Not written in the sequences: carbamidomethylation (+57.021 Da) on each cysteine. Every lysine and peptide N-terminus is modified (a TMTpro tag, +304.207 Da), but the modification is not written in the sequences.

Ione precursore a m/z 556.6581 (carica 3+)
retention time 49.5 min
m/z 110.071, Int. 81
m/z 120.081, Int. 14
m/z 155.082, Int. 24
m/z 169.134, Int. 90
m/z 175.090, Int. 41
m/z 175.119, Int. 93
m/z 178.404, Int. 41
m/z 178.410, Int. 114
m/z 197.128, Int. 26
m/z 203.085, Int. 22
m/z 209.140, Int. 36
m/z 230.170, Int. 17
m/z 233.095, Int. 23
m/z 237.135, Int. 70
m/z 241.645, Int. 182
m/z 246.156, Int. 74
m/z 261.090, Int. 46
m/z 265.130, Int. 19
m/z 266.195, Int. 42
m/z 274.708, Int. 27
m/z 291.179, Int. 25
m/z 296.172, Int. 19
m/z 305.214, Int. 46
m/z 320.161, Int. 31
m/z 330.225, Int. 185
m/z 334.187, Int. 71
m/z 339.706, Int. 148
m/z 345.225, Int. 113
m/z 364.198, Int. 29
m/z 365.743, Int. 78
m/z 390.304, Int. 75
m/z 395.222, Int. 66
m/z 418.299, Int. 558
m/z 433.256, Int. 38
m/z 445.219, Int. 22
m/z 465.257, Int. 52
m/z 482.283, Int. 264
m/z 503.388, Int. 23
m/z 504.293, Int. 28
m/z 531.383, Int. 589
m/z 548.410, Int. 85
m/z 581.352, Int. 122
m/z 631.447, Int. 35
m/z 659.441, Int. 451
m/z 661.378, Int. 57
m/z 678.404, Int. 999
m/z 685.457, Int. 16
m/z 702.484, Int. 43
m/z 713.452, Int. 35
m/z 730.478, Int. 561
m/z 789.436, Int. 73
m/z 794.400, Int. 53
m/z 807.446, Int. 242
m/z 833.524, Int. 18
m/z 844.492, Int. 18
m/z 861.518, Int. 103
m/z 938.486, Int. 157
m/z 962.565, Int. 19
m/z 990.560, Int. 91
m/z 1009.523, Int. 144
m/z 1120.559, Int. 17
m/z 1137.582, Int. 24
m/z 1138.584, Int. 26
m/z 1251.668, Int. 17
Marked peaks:
175.119 → y1
246.156 → y2
345.225 → y3
482.283 → y4
241.645 → y4^2+
581.352 → y5
291.179 → y5^2+
678.404 → y6
339.706 → y6^2+
807.446 → y7
938.486 → y8
1009.523 → y9
1137.582 → y10
418.299 → b1
531.383 → b2
659.441 → b3
730.478 → b4
861.518 → b5
990.560 → b6
465.257 → y4-NH3
661.378 → y6-NH3
789.436 → y7-H2O
395.222 → y7-H2O^2+
1120.559 → y10-NH3
713.452 → b4-NH3
844.492 → b5-NH3
390.304 → a1
503.388 → a2
631.447 → a3
702.484 → a4
833.524 → a5
962.565 → a6
169.134 → int PV-CO
175.090 → int AM-CO
197.128 → int PV
203.085 → int AM
209.140 → int VH-CO
233.095 → int ME-CO
237.135 → int VH
261.090 → int ME
334.187 → int PVH
433.256 → int PVHV
504.293 → int PVHVA
110.071 → Imm-H
305.214 → intact tag
1138.584 → y10 iso1
Best hit: LLQAMEPVHVAR (0.99)
Mods: only the fixed ones

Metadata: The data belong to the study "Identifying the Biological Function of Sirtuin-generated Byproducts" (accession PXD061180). The sample is from Homo sapiens. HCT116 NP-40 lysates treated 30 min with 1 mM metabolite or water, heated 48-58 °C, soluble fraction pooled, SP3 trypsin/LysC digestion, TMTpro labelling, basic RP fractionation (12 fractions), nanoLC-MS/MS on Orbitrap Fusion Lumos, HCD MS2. Sample details: strain: HCT116; material: cell lysate; extract: soluble fraction after 48-58 °C heat gradient; multiplexed treatments: water control, O-acetyl-ADP-ribose, ADP-ribose, nicotinamide, NAD, AMP (1 mM each). Proteins were proteolysed with trypsin. MS/MS on Orbitrap Fusion Lumos, fragmentation by HCD.